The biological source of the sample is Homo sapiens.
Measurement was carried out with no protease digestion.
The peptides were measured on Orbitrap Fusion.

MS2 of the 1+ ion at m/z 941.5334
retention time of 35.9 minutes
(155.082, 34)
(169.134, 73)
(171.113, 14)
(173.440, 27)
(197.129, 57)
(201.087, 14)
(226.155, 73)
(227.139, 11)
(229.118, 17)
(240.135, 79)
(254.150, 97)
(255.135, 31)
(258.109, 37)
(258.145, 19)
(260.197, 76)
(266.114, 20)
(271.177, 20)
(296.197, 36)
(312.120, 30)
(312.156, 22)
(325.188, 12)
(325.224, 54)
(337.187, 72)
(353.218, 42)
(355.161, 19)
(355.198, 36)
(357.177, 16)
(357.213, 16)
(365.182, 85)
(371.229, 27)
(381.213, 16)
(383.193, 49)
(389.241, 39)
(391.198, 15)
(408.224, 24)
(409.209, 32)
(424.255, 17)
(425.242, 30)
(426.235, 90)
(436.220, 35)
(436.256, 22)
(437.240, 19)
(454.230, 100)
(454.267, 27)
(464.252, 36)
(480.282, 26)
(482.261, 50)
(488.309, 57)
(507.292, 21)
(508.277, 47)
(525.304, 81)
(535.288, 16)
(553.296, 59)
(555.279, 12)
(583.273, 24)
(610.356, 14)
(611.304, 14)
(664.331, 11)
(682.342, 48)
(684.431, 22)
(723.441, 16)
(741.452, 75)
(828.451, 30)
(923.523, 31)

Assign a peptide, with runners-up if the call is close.
AEGPVVEKI (near certain, 99%)

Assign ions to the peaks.
y2 = 260.197; y3 = 389.241; y4 = 488.309; y6 = 684.431; y7 = 741.452; b2 = 201.087; b3 = 258.109; b4 = 355.161; b5 = 454.230; b6 = 553.296; b7 = 682.342; y3-H2O = 371.229; y7-H2O = 723.441; b5-H2O = 436.220; b6-H2O = 535.288; b7-H2O = 664.331; a5 = 426.235; a6 = 525.304; prec-H2O = 923.523; internal GPV = 254.150; internal PVV = 296.197; internal GPVV = 353.218; internal VEK = 357.213; internal EGPV = 383.193; internal PVVE = 425.242

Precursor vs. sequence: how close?
Calculated m/z: 941.5302; error: +3.4 ppm.

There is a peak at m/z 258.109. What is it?
m/z 258.109 = b3; the first 3 residues (AEG), charge 1+.